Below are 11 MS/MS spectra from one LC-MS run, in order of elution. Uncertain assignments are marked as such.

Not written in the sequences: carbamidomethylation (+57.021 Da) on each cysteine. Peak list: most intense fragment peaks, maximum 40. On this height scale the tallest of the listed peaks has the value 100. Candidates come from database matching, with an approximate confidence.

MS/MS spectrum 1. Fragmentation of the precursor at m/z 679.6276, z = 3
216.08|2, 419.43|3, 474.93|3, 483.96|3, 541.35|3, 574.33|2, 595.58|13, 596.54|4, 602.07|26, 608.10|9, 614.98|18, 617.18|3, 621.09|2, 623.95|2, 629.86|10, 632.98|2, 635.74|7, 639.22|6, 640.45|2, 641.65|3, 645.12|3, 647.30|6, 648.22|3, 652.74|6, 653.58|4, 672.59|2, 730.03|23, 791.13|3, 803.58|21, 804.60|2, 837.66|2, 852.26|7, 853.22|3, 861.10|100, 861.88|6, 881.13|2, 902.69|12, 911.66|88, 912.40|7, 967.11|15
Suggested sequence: NTTN[Deamidated]FDDFDENKPTYSK (high) or NTTNFDDFDEN[Deamidated]KPTYSK (very low)
The doubt is over which residue is modified.
Formula: C88H125N21O35 | Precursor error: -1.8 ppm | Cleavages seen: 10 of 16
Ions assigned (top candidate): 419.43 y7 2+; 483.96 y8 2+; 541.35 y9 2+; 595.58 y5; 596.54 y5 iso1; 608.10 y15 3+; 614.98 y10 2+; 672.59 y11 2+; 730.03 y12 2+; 803.58 y13 2+; 837.66 y7; 861.10 y14 2+; 902.69 b15 2+ or y15-H2O 2+; 911.66 y15 2+

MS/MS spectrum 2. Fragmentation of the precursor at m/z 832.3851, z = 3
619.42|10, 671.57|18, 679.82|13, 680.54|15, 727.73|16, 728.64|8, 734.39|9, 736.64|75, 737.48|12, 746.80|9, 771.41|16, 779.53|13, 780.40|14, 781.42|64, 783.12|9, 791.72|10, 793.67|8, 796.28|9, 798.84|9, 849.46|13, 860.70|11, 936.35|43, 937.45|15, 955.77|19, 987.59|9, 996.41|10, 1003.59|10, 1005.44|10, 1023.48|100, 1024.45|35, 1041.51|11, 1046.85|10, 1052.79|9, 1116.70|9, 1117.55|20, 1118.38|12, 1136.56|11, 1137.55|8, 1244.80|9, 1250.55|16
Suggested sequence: KLQEFENNLQ[Deamidated]NLSSDN[Deamidated]DLEDK (very low) or KLQEFENNLQN[Deamidated]LSSDN[Deamidated]DLEDK (very low) or KLQEFENN[Deamidated]LQNLSSDN[Deamidated]DLEDK (very low) or KLQEFEN[Deamidated]NLQNLSSDN[Deamidated]DLEDK (very low)
The doubt is over which residue is modified.
Ions assigned (top candidate): 619.42 y5; 671.57 b11-H2O 2+; 680.54 b11 2+; 734.39 y6; 736.64 b12 2+; 746.80 y13 2+; 780.40 b13 2+; 849.46 y7; 936.35 y8; 937.45 y8 iso1; 996.41 b17 2+; 1003.59 b8; 1005.44 y9-H2O; 1023.48 y9; 1024.45 y9 iso1; 1116.70 b9; 1117.55 b19 2+; 1136.56 y10; 1137.55 y10 iso1; 1250.55 y11

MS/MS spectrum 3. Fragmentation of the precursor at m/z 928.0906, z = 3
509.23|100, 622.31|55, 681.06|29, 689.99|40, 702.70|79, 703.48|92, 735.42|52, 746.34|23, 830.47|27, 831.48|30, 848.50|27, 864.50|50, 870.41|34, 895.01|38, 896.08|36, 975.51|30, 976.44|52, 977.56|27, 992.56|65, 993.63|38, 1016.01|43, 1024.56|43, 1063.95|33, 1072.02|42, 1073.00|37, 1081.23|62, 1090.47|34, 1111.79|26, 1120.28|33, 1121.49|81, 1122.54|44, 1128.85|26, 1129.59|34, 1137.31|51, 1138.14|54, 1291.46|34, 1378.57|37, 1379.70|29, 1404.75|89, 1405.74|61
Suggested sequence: RN[Deamidated]SSNSGGSQNSNSPWEQEIISQFK (low) or RNSSN[Deamidated]SGGSQNSNSPWEQEIISQFK (low) or RNSSNSGGSQ[Deamidated]NSNSPWEQEIISQFK (very low)
The doubt is over which residue is modified.
Ions assigned (top candidate): 509.23 y4; 622.31 y5; 681.06 b14-H2O 2+; 689.99 b14 2+; 735.42 y6; 746.34 y12 2+; 831.48 b16 2+; 848.50 b9; 864.50 y7; 975.51 y8-NH3; 976.44 b10; 977.56 b10 iso1; 992.56 y8; 993.63 y8 iso1; 1024.56 b19 2+; 1081.23 b20 2+; 1090.47 b11; 1111.79 y20 2+; 1121.49 y9; 1122.54 y9 iso1; 1128.85 b21-H2O 2+ or b21-NH3 2+; 1291.46 b13; 1378.57 b14; 1379.70 b14 iso1; 1404.75 y11; 1405.74 y11 iso1

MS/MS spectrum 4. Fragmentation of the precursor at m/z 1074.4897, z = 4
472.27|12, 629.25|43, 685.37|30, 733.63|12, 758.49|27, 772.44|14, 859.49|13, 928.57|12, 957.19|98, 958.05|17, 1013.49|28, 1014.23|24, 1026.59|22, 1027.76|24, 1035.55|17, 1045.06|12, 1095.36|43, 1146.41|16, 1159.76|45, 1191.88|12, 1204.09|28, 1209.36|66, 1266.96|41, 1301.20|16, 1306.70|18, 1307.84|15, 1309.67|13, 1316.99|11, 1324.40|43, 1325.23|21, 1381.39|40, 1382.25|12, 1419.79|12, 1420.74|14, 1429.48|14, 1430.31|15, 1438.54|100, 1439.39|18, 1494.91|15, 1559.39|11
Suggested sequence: RENEGVSSGFDQINN[Deamidated]N[Deamidated]DVEYIGNYIRPADGEGNSFIFR (very low) or RENEGVSSGFDQIN[Deamidated]NN[Deamidated]DVEYIGNYIRPADGEGNSFIFR (very low) or RENEGVSSGFDQIN[Deamidated]N[Deamidated]NDVEYIGNYIRPADGEGNSFIFR (very low) or RENEGVSSGFDQINNN[Deamidated]DVEYIGN[Deamidated]YIRPADGEGNSFIFR (very low)
The doubt is over which residue is modified.
Ions assigned (top candidate): 685.37 b6; 733.63 y13 2+; 772.44 b7; 859.49 b8; 928.57 y16 2+; 957.19 y17 2+; 1013.49 y18 2+; 1026.59 y9; 1035.55 a10; 1045.06 b19-H2O 2+; 1095.36 y19 2+; 1146.41 y30 3+; 1159.76 y20 2+; 1209.36 y21 2+; 1266.96 y22 2+; 1306.70 b12; 1307.84 b12 iso1; 1309.67 y12; 1324.40 y23 2+; 1381.39 y24 2+; 1419.79 b13; 1438.54 y25 2+; 1559.39 y27 2+

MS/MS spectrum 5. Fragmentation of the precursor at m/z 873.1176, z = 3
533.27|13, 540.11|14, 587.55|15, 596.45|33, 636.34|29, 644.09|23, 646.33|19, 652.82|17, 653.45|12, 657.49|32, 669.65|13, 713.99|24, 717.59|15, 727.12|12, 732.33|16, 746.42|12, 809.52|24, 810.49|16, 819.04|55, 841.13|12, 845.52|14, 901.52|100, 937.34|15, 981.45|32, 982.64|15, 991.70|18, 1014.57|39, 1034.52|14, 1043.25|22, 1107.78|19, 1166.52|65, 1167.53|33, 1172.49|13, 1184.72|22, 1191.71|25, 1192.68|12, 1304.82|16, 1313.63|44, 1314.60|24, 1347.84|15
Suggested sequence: ISNAHIPFTPILFNN[Deamidated]QYLEEQK (low) or ISNAHIPFTPILFN[Deamidated]NQYLEEQK (low)
The doubt is over which residue is modified.
Ions assigned (top candidate): 533.27 y4; 587.55 b11-H2O 2+; 596.45 b11 2+; 636.34 b6; 644.09 b12-H2O 2+; 646.33 y5; 652.82 b12 2+; 657.49 y10 2+; 713.99 y11 2+; 717.59 b13-H2O 2+; 809.52 y6; 810.49 y6 iso1; 819.04 y13 2+; 841.13 b15 2+; 937.34 y7; 981.45 b9; 982.64 b9 iso1; 991.70 y16 2+; 1043.25 b18 2+; 1107.78 b19 2+ or y18-H2O 2+; 1166.52 y9; 1167.53 y9 iso1; 1172.49 b20 2+; 1191.71 b11; 1192.68 b11 iso1; 1304.82 b12; 1313.63 y10; 1314.60 y10 iso1

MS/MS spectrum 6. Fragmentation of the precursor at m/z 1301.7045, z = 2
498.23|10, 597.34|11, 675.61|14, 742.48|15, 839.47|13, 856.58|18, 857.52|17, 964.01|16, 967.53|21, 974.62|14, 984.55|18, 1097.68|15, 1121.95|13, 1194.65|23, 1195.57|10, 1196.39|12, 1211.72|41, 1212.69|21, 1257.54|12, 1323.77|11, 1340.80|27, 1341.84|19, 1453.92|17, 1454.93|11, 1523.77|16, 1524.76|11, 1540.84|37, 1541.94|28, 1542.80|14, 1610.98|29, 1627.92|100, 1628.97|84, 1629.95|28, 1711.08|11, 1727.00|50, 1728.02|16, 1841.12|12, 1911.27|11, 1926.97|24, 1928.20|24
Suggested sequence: VIFSEVSLVSSLENIQNQQNKPK at M+1 (high) or VIFSEVSLVSSLEN[Deamidated]IQNQQNKPK (very low)
The 1 Da shift has two readings: isotope or deamidation.
Formula: C114H189N31O38 | Cleavages seen: 12 of 22
Ions assigned (top candidate): 597.34 y5-NH3; 675.61 b6; 742.48 y6; 839.47 y7-NH3; 856.58 y7; 964.01 y17 2+; 967.53 y8-NH3; 974.62 b9; 984.55 y8; 1097.68 y9; 1121.95 y20 2+; 1194.65 y10-NH3; 1195.57 y10-NH3 iso1; 1211.72 y10; 1212.69 y10 iso1; 1323.77 y11-NH3; 1340.80 y11; 1341.84 y11 iso1; 1453.92 y12; 1454.93 y12 iso1; 1523.77 y13-NH3; 1524.76 y13-NH3 iso1; 1540.84 y13; 1541.94 y13 iso1; 1627.92 y14; 1628.97 y14 iso1; 1727.00 y15; 1926.97 y17

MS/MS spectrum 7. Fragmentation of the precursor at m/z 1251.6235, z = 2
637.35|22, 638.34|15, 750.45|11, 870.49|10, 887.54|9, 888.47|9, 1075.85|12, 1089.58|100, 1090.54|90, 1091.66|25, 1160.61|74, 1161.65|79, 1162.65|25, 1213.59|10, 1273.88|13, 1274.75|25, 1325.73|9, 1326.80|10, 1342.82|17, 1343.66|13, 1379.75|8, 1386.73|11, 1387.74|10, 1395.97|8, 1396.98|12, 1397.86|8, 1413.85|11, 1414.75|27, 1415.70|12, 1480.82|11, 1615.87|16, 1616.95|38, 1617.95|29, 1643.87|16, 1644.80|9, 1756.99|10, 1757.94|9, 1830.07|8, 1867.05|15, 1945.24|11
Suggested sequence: GVMTAVDNVNN[Deamidated]IIAPEIIGLCCK (low) or GVMTAVDNVN[Deamidated]NIIAPEIIGLCCK (very low)
The doubt is over which residue is modified.
Ions assigned (top candidate): 637.35 y5; 750.45 y6; 870.49 b9-NH3; 887.54 b9; 1089.58 y9; 1160.61 y10; 1273.88 y11; 1325.73 b13-NH3; 1326.80 b13-NH3 iso1; 1342.82 b13; 1343.66 b13 iso1; 1386.73 y12; 1387.74 y12 iso1; 1413.85 b14; 1615.87 y14

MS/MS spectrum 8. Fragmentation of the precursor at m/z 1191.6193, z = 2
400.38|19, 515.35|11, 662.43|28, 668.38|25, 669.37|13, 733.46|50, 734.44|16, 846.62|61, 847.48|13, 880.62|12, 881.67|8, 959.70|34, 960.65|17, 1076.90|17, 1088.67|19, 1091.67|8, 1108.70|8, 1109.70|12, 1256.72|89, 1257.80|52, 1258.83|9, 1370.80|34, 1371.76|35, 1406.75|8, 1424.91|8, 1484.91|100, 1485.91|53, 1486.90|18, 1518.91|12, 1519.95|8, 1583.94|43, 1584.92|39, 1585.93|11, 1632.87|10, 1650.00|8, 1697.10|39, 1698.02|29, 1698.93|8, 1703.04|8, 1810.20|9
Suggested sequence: ETIN[Deamidated]NILVNNPAEILAFDQPR (moderate) or ETINN[Deamidated]ILVNNPAEILAFDQPR (very low)
The doubt is over which residue is modified.
Ions assigned (top candidate): 400.38 y3; 515.35 y4; 662.43 y5; 668.38 b6-H2O; 733.46 y6; 734.44 y6 iso1; 846.62 y7; 847.48 y7 iso1; 880.62 b8-H2O; 959.70 y8; 960.65 y8 iso1; 1076.90 y19 2+; 1088.67 y9; 1108.70 b10-H2O; 1109.70 b10-NH3; 1256.72 y11; 1257.80 y11 iso1; 1370.80 y12; 1371.76 y12 iso1; 1406.75 b13-NH3; 1484.91 y13; 1485.91 y13 iso1; 1518.91 b14-H2O; 1519.95 b14-H2O iso1; 1583.94 y14; 1584.92 y14 iso1; 1632.87 b15-NH3; 1650.00 b15; 1697.10 y15; 1698.02 y15 iso1; 1703.04 b16-H2O; 1810.20 y16

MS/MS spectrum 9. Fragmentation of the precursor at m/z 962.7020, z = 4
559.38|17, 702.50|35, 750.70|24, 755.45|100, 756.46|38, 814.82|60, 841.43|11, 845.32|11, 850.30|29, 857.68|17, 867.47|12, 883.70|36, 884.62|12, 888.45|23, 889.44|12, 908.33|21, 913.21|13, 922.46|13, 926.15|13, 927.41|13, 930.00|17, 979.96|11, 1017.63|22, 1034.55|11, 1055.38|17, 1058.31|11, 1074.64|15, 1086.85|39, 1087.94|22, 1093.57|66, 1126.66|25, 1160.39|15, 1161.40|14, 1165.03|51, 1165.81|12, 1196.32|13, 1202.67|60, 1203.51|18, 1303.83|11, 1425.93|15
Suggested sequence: no confident match

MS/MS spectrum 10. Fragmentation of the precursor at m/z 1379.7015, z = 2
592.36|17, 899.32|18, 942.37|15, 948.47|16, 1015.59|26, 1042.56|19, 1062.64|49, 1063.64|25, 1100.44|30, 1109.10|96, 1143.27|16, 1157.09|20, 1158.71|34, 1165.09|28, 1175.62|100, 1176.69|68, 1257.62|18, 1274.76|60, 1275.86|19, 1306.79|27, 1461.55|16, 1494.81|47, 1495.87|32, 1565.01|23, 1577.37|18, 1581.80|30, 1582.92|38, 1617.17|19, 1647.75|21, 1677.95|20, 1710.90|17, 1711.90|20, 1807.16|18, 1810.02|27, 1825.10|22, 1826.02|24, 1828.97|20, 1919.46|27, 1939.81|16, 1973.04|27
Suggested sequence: EVISLPFFNESGYVLNNQNFGAGLK at M+1 (high)
Formula: C127H189N31O38 | Cleavages seen: 10 of 24
Ions assigned: 592.36 y6; 948.47 y9; 1062.64 y10; 1063.64 y10 iso1; 1158.71 b10-H2O; 1165.09 y21 2+; 1175.62 y11; 1257.62 y12-NH3; 1274.76 y12; 1275.86 y12 iso1; 1494.81 y14; 1495.87 y14 iso1; 1565.01 b14-H2O or y15-NH3; 1581.80 y15; 1582.92 b14; 1677.95 b15-H2O; 1710.90 y16; 1711.90 y16 iso1; 1810.02 b16; 1825.10 y17; 1826.02 y17 iso1

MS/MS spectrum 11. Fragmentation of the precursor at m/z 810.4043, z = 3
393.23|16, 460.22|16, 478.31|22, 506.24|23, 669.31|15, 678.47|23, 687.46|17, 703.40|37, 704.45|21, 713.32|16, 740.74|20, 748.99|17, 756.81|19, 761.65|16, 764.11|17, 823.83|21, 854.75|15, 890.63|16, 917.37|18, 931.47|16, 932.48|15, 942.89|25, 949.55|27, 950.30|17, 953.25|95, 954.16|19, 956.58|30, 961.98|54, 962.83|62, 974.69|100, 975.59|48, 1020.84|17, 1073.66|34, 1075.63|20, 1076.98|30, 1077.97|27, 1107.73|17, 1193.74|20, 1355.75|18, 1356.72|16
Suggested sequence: YDNIPEEAFLYVGTIDQALEK at M+1 (high)
Formula: C111H166N24O37 | Cleavages seen: 11 of 20
Ions assigned: 393.23 b3; 460.22 y4; 478.31 a4; 506.24 b4; 669.31 b11-H2O 2+; 678.47 b11 2+; 703.40 y6; 704.45 y6 iso1; 748.99 y13 2+; 756.81 b13 2+; 854.75 b15-H2O 2+; 917.37 y8; 953.25 y17-H2O 2+; 956.58 y9-H2O; 961.98 y17 2+; 974.69 y9; 975.59 y9 iso1; 1020.84 b18 2+; 1073.66 y10; 1075.63 y19 2+; 1076.98 b19 2+; 1355.75 b11; 1356.72 b11 iso1

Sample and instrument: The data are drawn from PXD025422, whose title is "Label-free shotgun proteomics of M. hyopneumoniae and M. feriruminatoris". The study covers Mesomycoplasma hyopneumoniae 232 and Mycoplasma feriruminatoris. The sample: strain: 232; material: cells; medium: Hayflick medium without glucose with 0.5% sodium pyruvate; time: 48 h growth. Enzymatic digestion was performed using trypsin. The peptide ions were fragmented by CID; the mass spectrometer was LTQ Orbitrap Velos. Fragments were measured at unit resolution, so match them within 0.5 m/z.